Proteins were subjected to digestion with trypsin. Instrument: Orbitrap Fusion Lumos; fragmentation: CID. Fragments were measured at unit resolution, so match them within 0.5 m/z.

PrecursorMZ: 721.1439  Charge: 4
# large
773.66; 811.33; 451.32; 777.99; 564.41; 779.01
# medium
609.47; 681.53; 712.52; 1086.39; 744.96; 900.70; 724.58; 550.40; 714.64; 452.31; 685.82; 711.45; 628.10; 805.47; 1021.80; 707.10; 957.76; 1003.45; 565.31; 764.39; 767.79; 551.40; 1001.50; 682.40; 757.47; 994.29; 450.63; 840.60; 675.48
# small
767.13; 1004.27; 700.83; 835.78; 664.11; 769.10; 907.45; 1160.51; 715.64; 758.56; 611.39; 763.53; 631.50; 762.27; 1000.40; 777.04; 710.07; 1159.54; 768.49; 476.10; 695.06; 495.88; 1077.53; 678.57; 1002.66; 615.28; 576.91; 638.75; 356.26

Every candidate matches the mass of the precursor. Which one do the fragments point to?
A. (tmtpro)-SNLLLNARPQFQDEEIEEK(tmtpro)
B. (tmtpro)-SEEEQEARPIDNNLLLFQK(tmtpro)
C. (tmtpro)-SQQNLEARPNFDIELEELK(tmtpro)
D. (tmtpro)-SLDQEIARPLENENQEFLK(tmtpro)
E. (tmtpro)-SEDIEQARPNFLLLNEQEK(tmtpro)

D, which is (tmtpro)-SLDQEIARPLENENQEFLK(tmtpro). Match counts for b and y ions: 2 for A, 5 for B, 8 for C, 17 for D and 5 for E.

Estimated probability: 99%
Annotation: 451.32: y1 +K(tmtpro); 564.41: y2 +L; 711.45: y3 +F; 840.60: y4 +E; 609.47: b8++; 714.64: b10++ +PL; 900.70: b13++ +ENE; 957.76: b14++ +N; 1021.80: b15++ +Q; 1086.39: b16++ +E; 1159.54: b17++ +F; 452.31: y1 M+1; 565.31: y2 M+1